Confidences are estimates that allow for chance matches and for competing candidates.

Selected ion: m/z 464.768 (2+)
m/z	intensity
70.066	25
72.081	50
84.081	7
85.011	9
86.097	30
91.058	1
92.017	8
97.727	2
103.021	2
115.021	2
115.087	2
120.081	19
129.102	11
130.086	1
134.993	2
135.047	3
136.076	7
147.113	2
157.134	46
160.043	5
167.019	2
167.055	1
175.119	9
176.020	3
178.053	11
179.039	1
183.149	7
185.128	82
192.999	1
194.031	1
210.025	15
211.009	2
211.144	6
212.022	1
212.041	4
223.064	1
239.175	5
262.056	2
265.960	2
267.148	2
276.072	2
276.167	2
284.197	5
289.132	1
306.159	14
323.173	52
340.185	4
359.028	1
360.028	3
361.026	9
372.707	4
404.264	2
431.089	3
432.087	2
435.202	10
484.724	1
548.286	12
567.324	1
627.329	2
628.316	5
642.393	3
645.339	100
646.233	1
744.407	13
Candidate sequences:
1. ALVPLEMR: 99%
PTMs: none | Molecular formula: C41H73N11O11S | Bonds covered: 6 of 7
Ions assigned: 175.119 -> y(1), 306.159 -> y(2), 435.202 -> y(3), 548.286 -> y(4), 645.339 -> y(5), 323.173 -> y(5)^2+, 744.407 -> y(6), 372.707 -> y(6)^2+, 185.128 -> b(2), 284.197 -> b(3), 289.132 -> y(2)-NH3, 627.329 -> y(5)-H2O, 628.316 -> y(5)-NH3, 157.134 -> a(2), 183.149 -> PL-CO internal, 211.144 -> PL internal, 340.185 -> PLE internal, 70.066 -> imm. P, 72.081 -> imm. V, 86.097 -> imm. L/I

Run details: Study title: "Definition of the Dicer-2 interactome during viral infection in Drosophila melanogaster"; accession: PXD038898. Species sampled: Drosophila melanogaster. Enzymatic digestion was performed using trypsin. Which instrument? Q Exactive.